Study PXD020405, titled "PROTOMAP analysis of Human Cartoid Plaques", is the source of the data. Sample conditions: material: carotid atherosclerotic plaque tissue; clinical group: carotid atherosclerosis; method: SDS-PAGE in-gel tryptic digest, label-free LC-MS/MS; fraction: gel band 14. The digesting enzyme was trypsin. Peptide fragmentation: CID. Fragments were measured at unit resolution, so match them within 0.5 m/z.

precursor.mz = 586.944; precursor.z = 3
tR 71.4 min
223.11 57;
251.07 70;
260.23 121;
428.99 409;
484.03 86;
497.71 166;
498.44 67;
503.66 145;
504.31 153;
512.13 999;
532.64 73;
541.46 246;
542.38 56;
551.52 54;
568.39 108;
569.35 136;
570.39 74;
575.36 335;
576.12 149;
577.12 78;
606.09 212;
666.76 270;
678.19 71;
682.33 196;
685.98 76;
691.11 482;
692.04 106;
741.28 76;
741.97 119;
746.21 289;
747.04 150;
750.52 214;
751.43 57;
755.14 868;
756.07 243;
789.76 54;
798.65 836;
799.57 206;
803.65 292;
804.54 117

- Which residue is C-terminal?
  It is lysine (K).

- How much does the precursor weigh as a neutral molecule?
  1757.810 Da; that is (m/z − 1.00728) times 3.

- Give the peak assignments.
  - 260.23: y2
- 484.03: y7 2+
- 541.46: y8 2+
- 606.09: y9 2+
- 691.11: y10 2+
- 755.14: y11 2+
- 503.66: y11 3+
- 798.65: y12 2+
- 251.07: b2
- 678.19: b5
- 685.98: b10 2+
- 750.52: b11 2+
- 741.28: b11-H2O 2+
- 223.11: a2

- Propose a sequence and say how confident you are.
  YSQK(ac)EDRYEEEIK, probability 0.90

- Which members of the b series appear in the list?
  b2, b5, b10 and b11.

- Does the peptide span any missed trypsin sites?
  Yes: after R7 (1 in all).

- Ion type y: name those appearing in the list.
  y2, y7, y8, y9, y10, y11 and y12.

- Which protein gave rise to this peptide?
  Tropomyosin alpha-1 chain (TPM1, P09493), residues 214 to 226.